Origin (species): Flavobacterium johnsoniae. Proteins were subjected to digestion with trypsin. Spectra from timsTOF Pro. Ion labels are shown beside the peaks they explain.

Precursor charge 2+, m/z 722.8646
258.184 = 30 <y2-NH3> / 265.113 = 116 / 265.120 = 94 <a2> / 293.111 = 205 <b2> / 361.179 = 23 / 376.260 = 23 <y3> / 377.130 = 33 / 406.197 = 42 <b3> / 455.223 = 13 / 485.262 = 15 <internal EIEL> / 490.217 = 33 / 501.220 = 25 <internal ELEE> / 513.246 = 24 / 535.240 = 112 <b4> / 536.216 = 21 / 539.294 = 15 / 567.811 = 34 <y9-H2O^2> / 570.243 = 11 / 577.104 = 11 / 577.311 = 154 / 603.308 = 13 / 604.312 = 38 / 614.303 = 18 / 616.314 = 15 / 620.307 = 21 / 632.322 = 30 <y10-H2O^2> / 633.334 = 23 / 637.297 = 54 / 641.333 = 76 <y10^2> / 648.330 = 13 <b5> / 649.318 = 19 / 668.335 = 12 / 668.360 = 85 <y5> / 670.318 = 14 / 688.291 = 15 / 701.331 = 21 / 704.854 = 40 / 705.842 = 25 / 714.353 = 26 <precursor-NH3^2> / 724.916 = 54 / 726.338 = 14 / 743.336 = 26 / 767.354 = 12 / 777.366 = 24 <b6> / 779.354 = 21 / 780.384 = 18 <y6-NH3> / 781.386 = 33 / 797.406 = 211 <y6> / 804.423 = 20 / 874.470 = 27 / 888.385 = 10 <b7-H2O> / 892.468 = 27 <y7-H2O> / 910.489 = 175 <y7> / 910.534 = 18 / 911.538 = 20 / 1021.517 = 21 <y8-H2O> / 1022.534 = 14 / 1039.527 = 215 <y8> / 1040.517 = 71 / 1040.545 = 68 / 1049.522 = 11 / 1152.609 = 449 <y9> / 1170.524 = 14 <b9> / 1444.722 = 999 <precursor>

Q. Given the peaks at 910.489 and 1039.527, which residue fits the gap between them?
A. Gap: 129.038 | Match: glutamate (E) | Residue mass: 129.043

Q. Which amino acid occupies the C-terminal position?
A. K, lysine.

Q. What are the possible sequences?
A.
- YEIELEEYTKK (confidence 99%)

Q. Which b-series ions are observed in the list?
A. b2, b3, b4, b5, b6 and b9.

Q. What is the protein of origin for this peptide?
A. Glutamine synthetase type III (BKM63_12630, A0A1J7BRR6), residues 590 to 600; the same sequence is also encoded elsewhere (other genes: 1).

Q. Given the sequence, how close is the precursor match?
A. The theoretical value, m/z 722.8639, yields a relative error of +0.9 ppm.